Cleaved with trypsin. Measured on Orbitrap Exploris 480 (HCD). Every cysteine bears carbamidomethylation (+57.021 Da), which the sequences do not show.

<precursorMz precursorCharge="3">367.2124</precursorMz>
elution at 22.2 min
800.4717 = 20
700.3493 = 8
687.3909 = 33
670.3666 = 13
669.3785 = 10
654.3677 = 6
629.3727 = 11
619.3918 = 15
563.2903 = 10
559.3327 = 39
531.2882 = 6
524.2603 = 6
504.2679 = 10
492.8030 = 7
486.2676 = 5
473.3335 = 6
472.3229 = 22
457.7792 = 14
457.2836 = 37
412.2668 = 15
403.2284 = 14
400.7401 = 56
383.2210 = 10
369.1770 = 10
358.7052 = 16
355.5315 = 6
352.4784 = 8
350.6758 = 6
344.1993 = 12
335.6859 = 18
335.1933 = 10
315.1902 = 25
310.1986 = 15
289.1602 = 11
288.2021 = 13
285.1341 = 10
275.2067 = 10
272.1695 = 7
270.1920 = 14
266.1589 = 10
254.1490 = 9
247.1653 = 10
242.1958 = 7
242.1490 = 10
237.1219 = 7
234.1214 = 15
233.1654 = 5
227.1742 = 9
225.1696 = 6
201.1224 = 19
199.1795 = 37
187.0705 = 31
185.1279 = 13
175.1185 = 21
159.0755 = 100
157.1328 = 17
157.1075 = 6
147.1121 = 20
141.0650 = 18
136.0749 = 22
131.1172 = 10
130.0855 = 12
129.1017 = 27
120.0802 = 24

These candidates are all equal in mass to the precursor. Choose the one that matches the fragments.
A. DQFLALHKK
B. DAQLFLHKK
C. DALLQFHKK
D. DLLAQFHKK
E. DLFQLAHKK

Option C, DALLQFHKK.

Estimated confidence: 0.99
Matched peaks: immonium F (120.0802), y1-H2O (129.1017), y1-NH3 (130.0855), y1 (147.1121), internal AL-CO (157.1328), a2 (159.0755), internal AL (185.1279), b2 (187.0705), internal LL-CO (199.1795), internal LL (227.1742), internal LQ (242.1490), internal HK (266.1589), y2 (275.2067), internal FH (285.1341), y5-NH3(2+) (335.6859), y5(2+) (344.1993), y6(2+) (400.7401), y3 (412.2668), y7(2+) (457.2836), y8(2+) (492.8030), y4 (559.3327), y5 (687.3909), y6 (800.4717)